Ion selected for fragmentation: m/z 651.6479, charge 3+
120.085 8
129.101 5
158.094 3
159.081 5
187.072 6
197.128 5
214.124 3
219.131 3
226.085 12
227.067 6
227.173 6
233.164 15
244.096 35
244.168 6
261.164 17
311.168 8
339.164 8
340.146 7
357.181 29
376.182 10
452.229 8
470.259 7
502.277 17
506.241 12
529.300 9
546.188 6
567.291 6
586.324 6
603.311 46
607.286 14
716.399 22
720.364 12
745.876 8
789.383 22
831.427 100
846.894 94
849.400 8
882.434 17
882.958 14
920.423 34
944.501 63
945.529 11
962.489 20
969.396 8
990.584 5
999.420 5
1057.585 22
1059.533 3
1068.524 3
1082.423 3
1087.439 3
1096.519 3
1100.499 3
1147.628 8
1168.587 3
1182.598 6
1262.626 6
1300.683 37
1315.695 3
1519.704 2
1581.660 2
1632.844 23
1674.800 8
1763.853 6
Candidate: LFDSNNDGKLELTEMAR
Posterior probability: 99%
Elemental formula: C82H133N23O30S; Monoisotopic mass: 1951.9309 Da; Precursor neutral mass: 1951.922 Da; Order not shown by the fragments: G8-K9, E14-R17
Identified fragments: 158.094 y1-17; 233.164 a2; 261.164 b2; 376.182 b3; 506.241 y4; 607.286 y5; 720.364 y6; 745.876 y13(2+); 789.383 y14(2+); 831.427 y7-18; 846.894 y15(2+); 849.400 y7; 920.423 y16(2+); 944.501 y8-18; 962.489 y8; 1147.628 y10; 1262.626 y11; 1674.800 y15-18

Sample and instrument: The enzyme used for digestion was trypsin.